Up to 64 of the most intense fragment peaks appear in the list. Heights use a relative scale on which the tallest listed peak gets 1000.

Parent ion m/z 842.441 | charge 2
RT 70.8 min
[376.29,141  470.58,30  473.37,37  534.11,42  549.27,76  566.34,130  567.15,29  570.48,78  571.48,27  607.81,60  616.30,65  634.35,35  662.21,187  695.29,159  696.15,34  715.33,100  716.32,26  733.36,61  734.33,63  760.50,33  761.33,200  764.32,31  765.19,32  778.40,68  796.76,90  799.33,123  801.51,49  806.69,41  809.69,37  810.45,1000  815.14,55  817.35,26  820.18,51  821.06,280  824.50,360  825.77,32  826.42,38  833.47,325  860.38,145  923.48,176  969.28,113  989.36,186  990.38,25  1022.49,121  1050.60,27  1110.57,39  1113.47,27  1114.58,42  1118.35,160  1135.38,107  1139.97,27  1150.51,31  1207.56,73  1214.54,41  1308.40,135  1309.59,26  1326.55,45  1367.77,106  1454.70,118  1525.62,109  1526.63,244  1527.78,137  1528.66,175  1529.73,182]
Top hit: [+229.1629]-SRPYDSM[+15.9949]EPK[+229.1629] (tentative, 50%); something unlisted (tentative, 50%)
Peak identities:
[376.29,141[y1+]  470.58,30[none]  473.37,37[none]  534.11,42[none]  549.27,76[none]  566.34,130[none]  567.15,29[none]  570.48,78[b3+]  571.48,27[b3+ 13C]  607.81,60[none]  616.30,65[none]  634.35,35[none]  662.21,187[none]  695.29,159[none]  696.15,34[none]  715.33,100[b4-H2O+]  716.32,26[none]  733.36,61[b4+]  734.33,63[none]  760.50,33[none]  761.33,200[none]  764.32,31[none]  765.19,32[none]  778.40,68[none]  796.76,90[none]  799.33,123[none]  801.51,49[none]  806.69,41[none]  809.69,37[none]  810.45,1000[none]  815.14,55[none]  817.35,26[none]  820.18,51[none]  821.06,280[none]  824.50,360[none]  825.77,32[none]  826.42,38[none]  833.47,325[precursor-H2O++]  860.38,145[none]  923.48,176[none]  969.28,113[none]  989.36,186[none]  990.38,25[none]  1022.49,121[none]  1050.60,27[none]  1110.57,39[none]  1113.47,27[none]  1114.58,42[y7+]  1118.35,160[none]  1135.38,107[none]  1139.97,27[none]  1150.51,31[none]  1207.56,73[none]  1214.54,41[none]  1308.40,135[b9+]  1309.59,26[b9+ 13C]  1326.55,45[none]  1367.77,106[y9+]  1454.70,118[none]  1525.62,109[none]  1526.63,244[none]  1527.78,137[none]  1528.66,175[none]  1529.73,182[none]]

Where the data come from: Biological source: Mus musculus. Sample conditions: strain: C57BL/6J background; material: hippocampus; time: postnatal day 20; extract: total proteome (phospho-enrichment flow-through), high-pH reversed-phase fraction; tmt mix: 5 control and 5 Ndr1/2 double knockout hippocampi; fraction: high-pH fraction 4. The peptides come from proteins digested with trypsin. MS2 spectra: CID, acquired on Orbitrap Eclipse. Expect fragment mass errors of up to 0.5 m/z.